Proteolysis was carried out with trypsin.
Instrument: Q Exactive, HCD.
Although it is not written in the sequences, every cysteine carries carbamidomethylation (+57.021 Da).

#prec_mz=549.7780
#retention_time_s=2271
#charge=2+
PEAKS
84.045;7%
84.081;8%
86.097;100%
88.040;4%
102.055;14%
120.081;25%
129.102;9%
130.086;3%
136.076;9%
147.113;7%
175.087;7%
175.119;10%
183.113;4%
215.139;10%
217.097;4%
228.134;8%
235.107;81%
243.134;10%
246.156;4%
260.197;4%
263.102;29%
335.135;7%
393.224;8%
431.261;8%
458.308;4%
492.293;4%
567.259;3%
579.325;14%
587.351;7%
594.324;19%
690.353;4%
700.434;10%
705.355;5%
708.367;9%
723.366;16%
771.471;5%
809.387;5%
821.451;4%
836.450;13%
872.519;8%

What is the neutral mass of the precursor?
1097.541 Da = 2 × (m/z − 1.00728).

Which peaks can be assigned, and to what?
147.113 is y1+ | 260.197 is y2+ | 431.261 is y4+ | 594.324 is y5+ | 723.366 is y6+ | 836.450 is y7+ | 263.102 is b2+ | 129.102 is y1-H2O+ | 130.086 is y1-NH3+ | 705.355 is y6-H2O+ | 88.040 is a1+ | 235.107 is a2+ | 215.139 is internal-LE-CO | 228.134 is internal-NI | 243.134 is internal-LE | 335.135 is internal-YGN | 84.045 is imm(E-H2O) | 84.081 is imm(K-NH3) | 86.097 is imm(L/I) | 102.055 is imm(E) | 120.081 is imm(F) | 136.076 is imm(Y)

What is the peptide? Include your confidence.
1. DFLEYGNIK (very high, 99%)

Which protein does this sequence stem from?
D-3-phosphoglycerate dehydrogenase (Cthe_3035, A3DJV2, Acetivibrio thermocellus), residues 294 to 302.

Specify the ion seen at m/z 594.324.
What appears at m/z 594.324 is y5+, namely the last 5 residues (YGNIK), charge 1+.

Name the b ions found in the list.
b2.

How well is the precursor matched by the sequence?
The calculated m/z equals 549.7769; accordingly, the error equals +1.9 ppm.